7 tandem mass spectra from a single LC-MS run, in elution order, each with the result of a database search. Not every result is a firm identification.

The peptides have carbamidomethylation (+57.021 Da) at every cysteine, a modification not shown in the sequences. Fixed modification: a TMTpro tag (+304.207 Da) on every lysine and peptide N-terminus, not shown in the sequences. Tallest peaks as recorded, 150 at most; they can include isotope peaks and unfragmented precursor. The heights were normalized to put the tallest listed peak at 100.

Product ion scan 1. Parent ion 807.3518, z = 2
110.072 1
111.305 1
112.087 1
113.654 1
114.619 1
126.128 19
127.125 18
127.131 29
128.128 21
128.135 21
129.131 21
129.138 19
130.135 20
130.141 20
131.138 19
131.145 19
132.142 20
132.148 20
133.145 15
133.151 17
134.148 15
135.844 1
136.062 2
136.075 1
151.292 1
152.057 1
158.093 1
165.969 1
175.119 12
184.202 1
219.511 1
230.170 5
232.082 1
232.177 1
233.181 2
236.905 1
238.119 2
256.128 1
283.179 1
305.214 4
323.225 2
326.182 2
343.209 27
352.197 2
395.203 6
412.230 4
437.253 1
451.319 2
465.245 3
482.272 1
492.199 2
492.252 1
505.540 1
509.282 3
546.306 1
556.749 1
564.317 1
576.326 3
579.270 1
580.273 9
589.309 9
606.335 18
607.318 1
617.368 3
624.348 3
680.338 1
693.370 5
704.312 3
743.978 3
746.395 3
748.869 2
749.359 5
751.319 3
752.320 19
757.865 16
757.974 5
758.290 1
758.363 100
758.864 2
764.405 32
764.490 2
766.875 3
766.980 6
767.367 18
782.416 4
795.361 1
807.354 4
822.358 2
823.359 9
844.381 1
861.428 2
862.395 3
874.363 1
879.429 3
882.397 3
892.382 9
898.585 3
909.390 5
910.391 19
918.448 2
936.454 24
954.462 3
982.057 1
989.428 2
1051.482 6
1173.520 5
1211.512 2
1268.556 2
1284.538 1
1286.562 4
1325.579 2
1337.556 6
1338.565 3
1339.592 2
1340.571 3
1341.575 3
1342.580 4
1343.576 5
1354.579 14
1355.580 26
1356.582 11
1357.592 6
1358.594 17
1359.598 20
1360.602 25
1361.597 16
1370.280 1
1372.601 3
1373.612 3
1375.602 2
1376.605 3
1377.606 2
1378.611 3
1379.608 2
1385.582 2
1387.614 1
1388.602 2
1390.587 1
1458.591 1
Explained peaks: 112.087 imm R-NH3, 126.128 reporter, 127.125 reporter, 127.131 reporter, 128.128 reporter, 128.135 reporter, 129.131 reporter, 129.138 reporter, 130.135 reporter, 130.141 reporter, 131.138 reporter, 131.145 reporter, 132.142 reporter, 132.148 reporter, 133.145 reporter, 133.151 reporter, 134.148 reporter, 158.093 y1-NH3, 175.119 y1, 238.119 int(ASP-H2O), 256.128 int(ASP), 305.214 cleaved tag, 326.182 y3-NH3, 343.209 y3, 412.230 y4-H3PO4, 437.253 a1, 465.245 b1, 492.199 y4-H2O, 509.282 y5-H3PO4, 580.273 b2, 606.335 y6-H3PO4, 693.370 y7-H3PO4, 704.312 y6, 752.320 b4, 758.363 precursor-H3PO4 2+, 758.864 precursor-H3PO4 2+ iso1, 764.405 y8-H3PO4, 795.361 a5, 807.354 precursor 2+, 823.359 b5, 844.381 y8-H2O, 879.429 y9-H3PO4, 882.397 a6, 892.382 b6-H2O, 910.391 b6, 936.454 y10-H3PO4, 989.428 b7-H2O, 1051.482 y11-H3PO4, 1173.520 b9-H3PO4
Putative peptide: CDGDASPPS(ph)PAR
Probability: 0.99
Formula: C56[13C]7H102N17[15N]2O26PS
Explained intensity: 65%
Bond coverage: 7 of 11

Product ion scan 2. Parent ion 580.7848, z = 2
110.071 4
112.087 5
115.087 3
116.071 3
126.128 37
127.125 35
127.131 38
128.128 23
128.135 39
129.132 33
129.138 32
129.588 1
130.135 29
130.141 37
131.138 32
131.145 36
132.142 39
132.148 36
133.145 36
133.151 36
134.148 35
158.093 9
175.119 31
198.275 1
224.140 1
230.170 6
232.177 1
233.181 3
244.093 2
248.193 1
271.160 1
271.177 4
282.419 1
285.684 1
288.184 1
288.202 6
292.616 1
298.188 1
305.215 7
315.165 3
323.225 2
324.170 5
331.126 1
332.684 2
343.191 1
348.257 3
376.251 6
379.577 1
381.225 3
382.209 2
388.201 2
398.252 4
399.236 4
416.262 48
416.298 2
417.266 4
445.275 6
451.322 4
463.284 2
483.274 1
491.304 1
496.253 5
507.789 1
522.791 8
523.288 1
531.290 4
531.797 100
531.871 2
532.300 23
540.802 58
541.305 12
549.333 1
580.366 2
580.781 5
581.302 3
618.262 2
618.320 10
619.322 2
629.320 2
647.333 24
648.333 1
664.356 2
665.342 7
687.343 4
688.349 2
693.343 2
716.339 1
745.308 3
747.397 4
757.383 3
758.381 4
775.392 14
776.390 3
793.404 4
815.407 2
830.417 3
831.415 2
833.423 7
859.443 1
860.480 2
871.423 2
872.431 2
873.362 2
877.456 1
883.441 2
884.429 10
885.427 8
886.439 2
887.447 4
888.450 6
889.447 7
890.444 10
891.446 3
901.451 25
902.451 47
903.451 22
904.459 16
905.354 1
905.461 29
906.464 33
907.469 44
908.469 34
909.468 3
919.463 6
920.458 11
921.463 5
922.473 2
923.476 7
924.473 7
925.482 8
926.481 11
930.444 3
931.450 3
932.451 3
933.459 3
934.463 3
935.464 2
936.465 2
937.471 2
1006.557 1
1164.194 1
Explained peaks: 112.087 imm R-NH3, 126.128 reporter, 127.125 reporter, 127.131 reporter, 128.128 reporter, 128.135 reporter, 129.132 reporter, 129.138 reporter, 130.135 reporter, 130.141 reporter, 131.138 reporter, 131.145 reporter, 132.142 reporter, 132.148 reporter, 133.145 reporter, 133.151 reporter, 134.148 reporter, 158.093 y1-NH3, 175.119 y1, 244.093 int(DAG), 271.177 y2-NH3, 288.202 y2, 305.215 cleaved tag, 331.126 int(SDAG), 398.252 y4-H2O, 399.236 y4-NH3, 416.262 y4, 417.266 y4 iso1, 445.275 b2-H3PO4, 531.290 y5, 531.797 precursor-H3PO4 2+, 532.300 precursor-H3PO4 2+ iso1, 580.781 precursor 2+, 618.320 y6, 619.322 y6 iso1, 647.333 b4-H3PO4, 648.333 b4-H3PO4 iso1, 745.308 b4, 775.392 b6-H3PO4, 776.390 b6-H3PO4 iso1, 873.362 b6
Putative peptide: S(ph)ASDAGIR
Probability: 0.75
Other candidates: SAS(ph)DAGIR 0.15; AS(ph)SDAGIR 0.05

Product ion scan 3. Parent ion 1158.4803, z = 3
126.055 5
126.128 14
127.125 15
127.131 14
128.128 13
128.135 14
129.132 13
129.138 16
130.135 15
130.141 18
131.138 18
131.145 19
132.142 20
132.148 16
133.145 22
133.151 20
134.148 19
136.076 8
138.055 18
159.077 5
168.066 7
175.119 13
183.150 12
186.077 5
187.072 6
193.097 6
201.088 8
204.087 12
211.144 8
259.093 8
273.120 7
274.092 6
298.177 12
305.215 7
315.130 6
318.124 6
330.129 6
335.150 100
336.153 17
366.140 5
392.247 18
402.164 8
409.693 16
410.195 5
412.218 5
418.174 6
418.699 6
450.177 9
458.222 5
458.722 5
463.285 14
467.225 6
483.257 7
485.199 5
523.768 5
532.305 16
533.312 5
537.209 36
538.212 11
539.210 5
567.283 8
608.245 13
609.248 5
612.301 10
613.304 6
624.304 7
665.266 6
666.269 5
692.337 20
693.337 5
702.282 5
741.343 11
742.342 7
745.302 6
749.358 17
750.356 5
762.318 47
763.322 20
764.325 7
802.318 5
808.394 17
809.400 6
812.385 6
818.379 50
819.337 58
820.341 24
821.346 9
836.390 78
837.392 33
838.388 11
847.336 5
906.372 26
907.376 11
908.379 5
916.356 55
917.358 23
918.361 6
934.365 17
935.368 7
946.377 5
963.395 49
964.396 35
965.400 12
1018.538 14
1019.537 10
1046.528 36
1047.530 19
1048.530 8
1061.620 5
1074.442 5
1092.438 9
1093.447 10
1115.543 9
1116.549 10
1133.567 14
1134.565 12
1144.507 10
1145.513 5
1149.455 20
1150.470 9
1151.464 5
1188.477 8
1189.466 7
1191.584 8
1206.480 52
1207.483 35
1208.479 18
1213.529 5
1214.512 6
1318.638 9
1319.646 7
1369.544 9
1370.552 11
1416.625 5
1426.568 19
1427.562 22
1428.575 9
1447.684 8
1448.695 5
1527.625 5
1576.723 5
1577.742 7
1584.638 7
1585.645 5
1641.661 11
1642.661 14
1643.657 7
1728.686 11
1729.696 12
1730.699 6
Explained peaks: 126.128 reporter, 127.125 reporter, 127.131 reporter, 128.128 reporter, 128.135 reporter, 129.132 reporter, 129.138 reporter, 130.135 reporter, 130.141 reporter, 131.138 reporter, 131.145 reporter, 132.142 reporter, 132.148 reporter, 133.145 reporter, 133.151 reporter, 134.148 reporter, 136.076 imm Y, 159.077 int(AS), 175.119 y1, 183.150 int(PL-CO), 187.072 int(GE), 201.088 int(AE), 211.144 int(PL), 259.093 int(EE), 273.120 int(SGGA), 298.177 int(SPL), 305.215 cleaved tag, 315.130 int(GGAE), 318.124 y2-NH3, 330.129 int(AEE), 335.150 y2, 336.153 y2 iso1, 392.247 b1, 412.218 int(PLSGG), 450.177 y3, 463.285 b2, 483.257 int(PLSGGA), 532.305 b3-H3PO4, 533.312 b3-H3PO4 iso1, 537.209 y4, 538.212 y4 iso1, 539.210 y4 iso2, 608.245 y5, 609.248 y5 iso1, 665.266 y6, 666.269 y6 iso1, 692.337 b4-H3PO4, 693.337 b4-H3PO4 iso1, 745.302 y7-NH3, 749.358 b5-H3PO4, 750.356 b5-H3PO4 iso1, 762.318 y7, 763.322 y7 iso1, 764.325 y7 iso2, 802.318 y8-NH3, 819.337 y8, 820.341 y8 iso1, 821.346 y8 iso2, 836.390 b6-H3PO4, 837.392 b6-H3PO4 iso1, 838.388 b6-H3PO4 iso2, 847.336 b5, 906.372 y9, 907.376 y9 iso1, 908.379 y9 iso2, 916.356 b6-H2O, 917.358 b6-H2O iso1, 918.361 b6-H2O iso2, 934.365 b6, 935.368 b6 iso1, 946.377 y10-NH3, 963.395 y10, 964.396 y10 iso1, 965.400 y10 iso2, 1046.528 b8-H3PO4, 1047.530 b8-H3PO4 iso1, 1048.530 b8-H3PO4 iso2, 1092.438 y11, 1093.447 y24 2+, 1133.567 b9-H3PO4, 1134.565 b9-H3PO4 iso1, 1144.507 b8, 1145.513 b8 iso1, 1149.455 y12, 1188.477 y13-H2O, 1206.480 y13, 1207.483 y13 iso1, 1208.479 y13 iso2, 1213.529 b9-H2O, 1318.638 b12-H3PO4, 1319.646 b12-H3PO4 iso1, 1369.544 y14, 1370.552 y14 iso1, 1416.625 b12, 1426.568 y15, 1427.562 y15 iso1, 1428.575 y15 iso2, 1447.684 b13-H3PO4, 1448.695 b13-H3PO4 iso1, 1527.625 y16, 1576.723 b14-H3PO4, 1584.638 y17, 1585.645 y17 iso1, 1641.661 y18, 1642.661 y18 iso1, 1643.657 y18 iso2, 1728.686 y19, 1729.696 y19 iso1, 1730.699 y19 iso2
Putative peptide: SAS(ph)CGSPLSGGAEEASGGTGYGGEGSGPGASDCR
Probability: 0.99
Formula: C127[13C]7H211N40[15N]2O60PS2
Explained intensity: 83%
Bond coverage: 26 of 33

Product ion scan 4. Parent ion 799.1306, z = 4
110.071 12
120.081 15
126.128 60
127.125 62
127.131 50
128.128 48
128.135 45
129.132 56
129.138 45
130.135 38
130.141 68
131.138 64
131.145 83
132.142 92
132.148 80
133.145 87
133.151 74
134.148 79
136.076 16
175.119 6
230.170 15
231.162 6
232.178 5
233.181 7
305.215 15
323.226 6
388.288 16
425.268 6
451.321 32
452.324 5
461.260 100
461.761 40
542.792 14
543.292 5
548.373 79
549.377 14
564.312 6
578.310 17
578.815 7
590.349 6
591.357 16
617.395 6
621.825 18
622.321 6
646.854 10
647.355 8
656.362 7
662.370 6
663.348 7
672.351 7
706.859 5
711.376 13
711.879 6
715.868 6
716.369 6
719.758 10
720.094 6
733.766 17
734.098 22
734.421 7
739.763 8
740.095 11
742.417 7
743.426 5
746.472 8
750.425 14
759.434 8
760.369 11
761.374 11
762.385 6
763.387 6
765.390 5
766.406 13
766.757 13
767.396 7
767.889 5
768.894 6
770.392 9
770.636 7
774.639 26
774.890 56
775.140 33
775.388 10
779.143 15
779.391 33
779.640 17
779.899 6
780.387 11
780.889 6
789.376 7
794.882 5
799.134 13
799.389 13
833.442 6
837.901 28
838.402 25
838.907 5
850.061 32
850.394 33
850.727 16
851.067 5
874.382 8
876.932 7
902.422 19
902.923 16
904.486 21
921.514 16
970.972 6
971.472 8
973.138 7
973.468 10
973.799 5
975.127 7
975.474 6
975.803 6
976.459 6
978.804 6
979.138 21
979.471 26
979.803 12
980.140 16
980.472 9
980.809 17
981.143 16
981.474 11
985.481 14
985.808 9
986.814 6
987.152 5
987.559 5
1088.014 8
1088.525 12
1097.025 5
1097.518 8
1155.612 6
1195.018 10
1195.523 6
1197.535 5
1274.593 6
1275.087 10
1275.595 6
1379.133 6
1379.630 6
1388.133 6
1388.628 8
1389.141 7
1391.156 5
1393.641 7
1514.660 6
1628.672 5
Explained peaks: 120.081 imm F, 126.128 reporter, 127.125 reporter, 127.131 reporter, 128.128 reporter, 128.135 reporter, 129.132 reporter, 129.138 reporter, 130.135 reporter, 130.141 reporter, 131.138 reporter, 131.145 reporter, 132.142 reporter, 132.148 reporter, 133.145 reporter, 133.151 reporter, 134.148 reporter, 136.076 imm Y, 231.162 b1 2+, 305.215 cleaved tag, 451.321 y1, 452.324 y1 iso1, 461.260 b5 2+, 461.761 b5 2+ iso1, 542.792 b6 2+, 543.292 b6 2+ iso1, 548.373 y2, 549.377 y2 iso1, 578.310 b7 2+, 578.815 b7 2+ iso1, 591.357 b2-NH3, 617.395 y3-H3PO4, 621.825 b8 2+, 622.321 b8 2+ iso1, 646.854 y9-H3PO4 2+, 647.355 y9-H3PO4 2+ iso1, 663.348 b9-H2O 2+, 672.351 b9 2+, 706.859 b10-H2O 2+, 711.376 y10-H3PO4 2+, 711.879 y10-H3PO4 2+ iso1, 715.868 b10 2+, 716.369 b10 2+ iso1, 760.369 y10 2+, 768.894 y11-H3PO4 2+, 774.639 precursor-H3PO4 4+, 774.890 precursor-H3PO4 4+ iso1, 775.140 precursor-H3PO4 4+ iso2, 775.388 precursor-H3PO4 4+ iso3, 794.882 precursor-NH3 4+, 799.134 precursor 4+, 799.389 precursor 4+ iso1, 837.901 b12 2+, 838.402 b12 2+ iso1, 838.907 b12 2+ iso2, 876.932 y13-H3PO4 2+, 902.422 b13 2+, 902.923 b13 2+ iso1, 904.486 b5-NH3, 921.514 b5, 970.972 y15-H3PO4 2+, 971.472 y15-H3PO4 2+ iso1, 1088.014 y17-H3PO4 2+, 1088.525 y17-H3PO4 2+ iso1, 1155.612 b7, 1274.593 b20-H3PO4 2+, 1275.087 b20-H3PO4 2+ iso1, 1275.595 b20-H3PO4 2+ iso2
Putative peptide: RFPTDYASTSEDEFGSNRNS(ph)PK
Probability: 0.85
Other candidates: RFPTDYASTSEDEFGS(ph)NRNSPK 0.10
Formula: C122[13C]14H208N33[15N]4O49P
Explained intensity: 70%
Bond coverage: 11 of 21

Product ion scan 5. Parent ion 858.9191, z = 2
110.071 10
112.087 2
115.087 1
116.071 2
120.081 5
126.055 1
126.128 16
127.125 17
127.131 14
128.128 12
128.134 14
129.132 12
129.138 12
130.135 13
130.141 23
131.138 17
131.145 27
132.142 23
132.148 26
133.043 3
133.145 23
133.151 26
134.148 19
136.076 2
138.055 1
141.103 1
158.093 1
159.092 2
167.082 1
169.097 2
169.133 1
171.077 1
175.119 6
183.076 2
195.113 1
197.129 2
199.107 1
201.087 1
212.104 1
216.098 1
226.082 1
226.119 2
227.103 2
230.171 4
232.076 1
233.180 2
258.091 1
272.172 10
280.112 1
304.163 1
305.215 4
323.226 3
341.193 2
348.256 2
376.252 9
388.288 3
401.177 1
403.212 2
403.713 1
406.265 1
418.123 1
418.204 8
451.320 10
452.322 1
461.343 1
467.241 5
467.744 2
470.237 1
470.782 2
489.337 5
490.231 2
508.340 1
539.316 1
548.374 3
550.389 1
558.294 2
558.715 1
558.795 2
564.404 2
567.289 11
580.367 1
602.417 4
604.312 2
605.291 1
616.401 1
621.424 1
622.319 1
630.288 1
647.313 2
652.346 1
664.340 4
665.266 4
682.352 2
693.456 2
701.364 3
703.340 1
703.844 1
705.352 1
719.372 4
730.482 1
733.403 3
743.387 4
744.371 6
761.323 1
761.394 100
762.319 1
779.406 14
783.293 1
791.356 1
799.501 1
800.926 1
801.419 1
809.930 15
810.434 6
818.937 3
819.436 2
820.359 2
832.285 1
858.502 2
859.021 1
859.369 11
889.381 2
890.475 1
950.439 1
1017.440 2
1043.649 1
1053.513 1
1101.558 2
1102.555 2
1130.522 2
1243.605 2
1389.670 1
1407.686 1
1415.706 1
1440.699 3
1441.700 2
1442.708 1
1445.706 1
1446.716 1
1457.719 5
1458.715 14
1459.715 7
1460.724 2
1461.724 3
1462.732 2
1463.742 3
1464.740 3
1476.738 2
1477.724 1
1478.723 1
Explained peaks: 112.087 imm R-NH3, 126.128 reporter, 127.125 reporter, 127.131 reporter, 128.128 reporter, 128.134 reporter, 129.132 reporter, 129.138 reporter, 130.135 reporter, 130.141 reporter, 131.138 reporter, 131.145 reporter, 132.142 reporter, 132.148 reporter, 133.145 reporter, 133.151 reporter, 134.148 reporter, 158.093 y1-NH3, 159.092 imm W, 175.119 y1, 304.163 y2, 305.215 cleaved tag, 348.256 a1, 376.252 b1, 401.177 y3-NH3, 418.204 y3, 461.343 a2, 489.337 b2, 602.417 b3, 730.482 b4, 799.501 b5-H3PO4, 809.930 precursor-H3PO4 2+, 810.434 precursor-H3PO4 2+ iso1, 820.359 y6, 889.381 y7-H3PO4, 1017.440 y8-H3PO4, 1130.522 y9-H3PO4, 1243.605 y10-H3PO4
Putative peptide: AILQS(ph)WTDNER
Probability: 0.98
Formula: C65[13C]7H115N18[15N]2O26P
Explained intensity: 50%
Bond coverage: 8 of 10

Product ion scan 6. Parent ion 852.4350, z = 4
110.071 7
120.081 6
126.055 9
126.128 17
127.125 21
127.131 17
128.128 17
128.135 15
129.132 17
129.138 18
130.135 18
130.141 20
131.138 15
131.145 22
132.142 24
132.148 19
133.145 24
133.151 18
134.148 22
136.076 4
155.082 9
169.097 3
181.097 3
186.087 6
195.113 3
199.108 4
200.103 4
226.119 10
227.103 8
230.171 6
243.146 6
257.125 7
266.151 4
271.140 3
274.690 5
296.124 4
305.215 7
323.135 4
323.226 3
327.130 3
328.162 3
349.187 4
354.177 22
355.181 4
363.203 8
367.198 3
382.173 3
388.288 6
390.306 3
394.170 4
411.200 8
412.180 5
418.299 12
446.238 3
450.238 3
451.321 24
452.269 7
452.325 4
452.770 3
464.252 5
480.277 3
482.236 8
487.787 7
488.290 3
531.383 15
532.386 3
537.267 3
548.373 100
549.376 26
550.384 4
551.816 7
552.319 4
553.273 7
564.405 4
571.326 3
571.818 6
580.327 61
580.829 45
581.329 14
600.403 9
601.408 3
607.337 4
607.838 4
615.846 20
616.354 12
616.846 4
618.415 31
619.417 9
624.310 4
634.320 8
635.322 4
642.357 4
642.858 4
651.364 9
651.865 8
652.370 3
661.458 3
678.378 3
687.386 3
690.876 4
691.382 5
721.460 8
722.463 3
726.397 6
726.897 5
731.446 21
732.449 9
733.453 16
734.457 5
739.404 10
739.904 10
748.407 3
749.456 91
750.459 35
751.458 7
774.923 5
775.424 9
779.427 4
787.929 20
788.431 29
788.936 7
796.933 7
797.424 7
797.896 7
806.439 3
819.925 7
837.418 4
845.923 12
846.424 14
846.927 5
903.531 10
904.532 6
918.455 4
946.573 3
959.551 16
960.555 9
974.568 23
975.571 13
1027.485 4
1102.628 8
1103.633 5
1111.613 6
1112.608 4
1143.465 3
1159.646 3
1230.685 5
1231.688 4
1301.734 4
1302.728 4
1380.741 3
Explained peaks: 126.128 reporter, 127.125 reporter, 127.131 reporter, 128.128 reporter, 128.135 reporter, 129.132 reporter, 129.138 reporter, 130.135 reporter, 130.141 reporter, 131.138 reporter, 131.145 reporter, 132.142 reporter, 132.148 reporter, 133.145 reporter, 133.151 reporter, 134.148 reporter, 155.082 int(PG), 169.097 int(PA), 186.087 int(QG), 195.113 int(PP), 199.108 int(EP-CO), 200.103 int(AQ), 226.119 int(QP), 227.103 int(EP), 257.125 int(GAQ), 266.151 int(PPA), 271.140 int(GAAA), 274.690 y2 2+, 305.215 cleaved tag, 328.162 int(AQGA), 354.177 int(PGAQ), 355.181 int(PGAQ) iso1, 363.203 int(PPPA), 367.198 int(PPAT), 390.306 a1, 411.200 int(PGAQG), 412.180 int(PEGQ), 418.299 b1, 451.321 y1, 452.325 y1 iso1, 464.252 int(PPPAT), 480.277 y6 2+, 482.236 int(PGAQGA), 531.383 b2, 532.386 b2 iso1, 548.373 y2, 549.376 y2 iso1, 550.384 y2 iso2, 600.403 b3-H2O, 601.408 b3-H2O iso1, 618.415 b3, 619.417 b3 iso1, 721.460 a4, 722.463 a4 iso1, 731.446 b4-H2O, 732.449 b4-H2O iso1, 733.453 y4, 734.457 y4 iso1, 748.407 y12-H3PO4 2+, 749.456 b4, 750.459 b4 iso1, 751.458 b4 iso2, 796.933 y13-H3PO4 2+, 837.418 y13-NH3 2+, 845.923 y13 2+, 846.424 y13 2+ iso1, 846.927 y13 2+ iso2, 903.531 b6, 904.532 b6 iso1, 946.573 a7, 959.551 y6, 960.555 y6 iso1, 974.568 b7, 975.571 b7 iso1, 1102.628 b8, 1103.633 b8 iso1, 1159.646 b9, 1230.685 b10, 1231.688 b10 iso1, 1301.734 b11, 1302.728 b11 iso1
Putative peptide: LLSMPGAQGAAAAGSEPPPATTS(ph)PEGQPK
Probability: 0.75
Other candidates: LLSMPGAQGAAAAGSEPPPAT(ph)TSPEGQPK 0.15; LLSMPGAQGAAAAGSEPPPATT(ph)SPEGQPK 0.10

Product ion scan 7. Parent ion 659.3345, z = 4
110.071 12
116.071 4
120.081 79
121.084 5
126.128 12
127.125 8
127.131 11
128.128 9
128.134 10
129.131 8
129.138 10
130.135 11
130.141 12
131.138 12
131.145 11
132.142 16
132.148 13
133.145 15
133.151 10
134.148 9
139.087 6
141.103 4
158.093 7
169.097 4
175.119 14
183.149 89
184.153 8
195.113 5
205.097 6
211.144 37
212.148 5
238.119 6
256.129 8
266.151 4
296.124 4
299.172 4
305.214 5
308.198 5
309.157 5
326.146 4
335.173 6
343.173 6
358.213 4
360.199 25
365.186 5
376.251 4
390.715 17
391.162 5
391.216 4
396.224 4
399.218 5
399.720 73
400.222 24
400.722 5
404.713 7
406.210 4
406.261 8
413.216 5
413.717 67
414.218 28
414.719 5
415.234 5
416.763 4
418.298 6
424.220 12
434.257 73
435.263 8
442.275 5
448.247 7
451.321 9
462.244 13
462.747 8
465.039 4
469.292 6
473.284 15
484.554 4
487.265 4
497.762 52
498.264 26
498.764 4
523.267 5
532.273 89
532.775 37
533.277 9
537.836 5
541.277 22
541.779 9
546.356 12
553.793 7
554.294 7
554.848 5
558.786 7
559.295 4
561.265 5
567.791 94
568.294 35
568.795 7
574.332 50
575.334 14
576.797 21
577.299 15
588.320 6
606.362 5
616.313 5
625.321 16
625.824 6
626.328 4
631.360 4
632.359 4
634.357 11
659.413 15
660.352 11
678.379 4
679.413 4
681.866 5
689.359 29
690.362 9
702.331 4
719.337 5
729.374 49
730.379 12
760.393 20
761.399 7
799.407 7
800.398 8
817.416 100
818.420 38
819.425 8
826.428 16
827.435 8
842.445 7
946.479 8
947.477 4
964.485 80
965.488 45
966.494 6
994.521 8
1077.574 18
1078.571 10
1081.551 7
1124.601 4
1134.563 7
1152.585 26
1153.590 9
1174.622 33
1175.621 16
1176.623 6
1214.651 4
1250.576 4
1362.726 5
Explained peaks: 120.081 imm F, 121.084 imm F iso1, 126.128 reporter, 127.125 reporter, 127.131 reporter, 128.128 reporter, 128.134 reporter, 129.131 reporter, 129.138 reporter, 130.135 reporter, 130.141 reporter, 131.138 reporter, 131.145 reporter, 132.142 reporter, 132.148 reporter, 133.145 reporter, 133.151 reporter, 134.148 reporter, 141.103 int(PA-CO), 158.093 y1-NH3, 169.097 int(PA), 175.119 y1, 183.149 int(PI-CO), 184.153 int(PI-CO) iso1, 195.113 int(PP), 205.097 int(FG), 211.144 int(PI), 212.148 int(PI) iso1, 238.119 int(PAS-H2O), 256.129 int(PAS), 266.151 int(PPA), 299.172 int(IGQ), 305.214 cleaved tag, 308.198 int(PIP), 343.173 y3-NH3, 358.213 int(PLF), 360.199 y3, 391.162 int(FGAD), 400.222 int(TIGQ), 406.261 a1, 415.234 int(PLFG), 424.220 int(PPASA), 434.257 b1, 435.263 b1 iso1, 473.284 y4, 574.332 y5, 575.334 y5 iso1, 632.359 a3, 689.359 y6, 690.362 y6 iso1, 729.374 b4-H3PO4, 730.379 b4-H3PO4 iso1, 760.393 y7, 761.399 y7 iso1, 799.407 y8-H2O, 800.398 y8-NH3, 817.416 y8, 818.420 y8 iso1, 819.425 y8 iso2, 826.428 b5-H3PO4, 827.435 b5-H3PO4 iso1, 946.479 y9-H2O, 947.477 y9-H2O iso1, 964.485 y9, 965.488 y9 iso1, 966.494 y9 iso2, 994.521 b7-H3PO4, 1077.574 y10, 1078.571 y10 iso1, 1081.551 b8-H3PO4, 1152.585 b9-H3PO4, 1153.590 b9-H3PO4 iso1, 1174.622 y11, 1175.621 y11 iso1, 1176.623 y11 iso2, 1362.726 b11-H3PO4
Putative peptide: EPES(ph)PPASAPIPLFGADTIGQR
Probability: 0.99
Formula: C108[13C]7H182N27[15N]2O39P
Explained intensity: 58%
Bond coverage: 11 of 21

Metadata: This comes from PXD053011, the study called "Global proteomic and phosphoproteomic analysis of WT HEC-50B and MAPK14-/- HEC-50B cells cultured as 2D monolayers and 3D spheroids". This sample is of Homo sapiens origin. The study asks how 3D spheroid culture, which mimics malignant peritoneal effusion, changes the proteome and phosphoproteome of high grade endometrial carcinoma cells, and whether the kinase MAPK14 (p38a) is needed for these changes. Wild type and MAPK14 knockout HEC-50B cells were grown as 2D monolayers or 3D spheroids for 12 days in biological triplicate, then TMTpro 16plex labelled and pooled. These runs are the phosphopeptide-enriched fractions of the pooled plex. Experimental condition: strain: HEC-50B; material: cells; time: 12 days culture; extract: phosphopeptides (Fe-NTA enrichment); mixed conditions: wild type and MAPK14 knockout, 2D monolayer and 3D spheroid; fraction: 3. enzyme=trypsin. Which instrument and fragmentation? Orbitrap Exploris 480 and HCD.